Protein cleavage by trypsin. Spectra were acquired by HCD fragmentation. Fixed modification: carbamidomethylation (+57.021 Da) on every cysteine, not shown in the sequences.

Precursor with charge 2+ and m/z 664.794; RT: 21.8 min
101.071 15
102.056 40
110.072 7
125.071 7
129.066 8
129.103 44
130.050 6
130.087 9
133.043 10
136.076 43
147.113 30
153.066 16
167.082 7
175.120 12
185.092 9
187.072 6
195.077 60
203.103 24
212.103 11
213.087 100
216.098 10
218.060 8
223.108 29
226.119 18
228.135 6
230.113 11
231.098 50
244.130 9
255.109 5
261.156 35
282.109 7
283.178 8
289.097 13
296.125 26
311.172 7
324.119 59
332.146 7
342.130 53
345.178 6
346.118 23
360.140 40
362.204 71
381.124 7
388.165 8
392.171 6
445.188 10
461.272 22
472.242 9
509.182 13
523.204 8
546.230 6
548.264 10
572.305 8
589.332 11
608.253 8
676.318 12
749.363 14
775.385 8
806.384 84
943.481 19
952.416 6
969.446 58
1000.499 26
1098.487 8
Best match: (+42.01)-STEYGCQVTNK, probability 0.99
Modifications: acetylation on the N-terminus; Formula: C54H85N15O22S; Calculated monoisotopic mass: 1327.5714 Da; Matched intensity: 69%; Backbone bonds with an ion: 10 of 10; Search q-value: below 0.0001; Order not shown by the fragments: none
Peak labels:
101.071 15 Imm-Q
102.056 40 a1
110.072 7 none
125.071 7 none
129.066 8 none
129.103 44 y1-18
130.050 6 b1
130.087 9 y1-17
133.043 10 Imm-C(cam)
136.076 43 Imm-Y
147.113 30 y1
153.066 16 none
167.082 7 none
175.120 12 none
185.092 9 none
187.072 6 none
195.077 60 none
203.103 24 a2
212.103 11 none
213.087 100 b2-18
216.098 10 TN internal
218.060 8 GC internal
223.108 29 none
226.119 18 none
228.135 6 QV internal
230.113 11 none
231.098 50 b2
244.130 9 y2-17
255.109 5 none
261.156 35 y2
282.109 7 none
283.178 8 none
289.097 13 CQ internal
296.125 26 none
311.172 7 none
324.119 59 none
332.146 7 a3
342.130 53 b3-18
345.178 6 y3-17
346.118 23 GCQ internal
360.140 40 b3
362.204 71 y3
381.124 7 YGC internal
388.165 8 CQV internal
392.171 6 none
445.188 10 GCQV internal
461.272 22 y4
472.242 9 none
509.182 13 YGCQ internal
523.204 8 b4
546.230 6 none
548.264 10 none
572.305 8 y5-17
589.332 11 y5
608.253 8 none
676.318 12 none
749.363 14 y6
775.385 8 none
806.384 84 y7
943.481 19 none
952.416 6 y8-17
969.446 58 y8
1000.499 26 none
1098.487 8 y9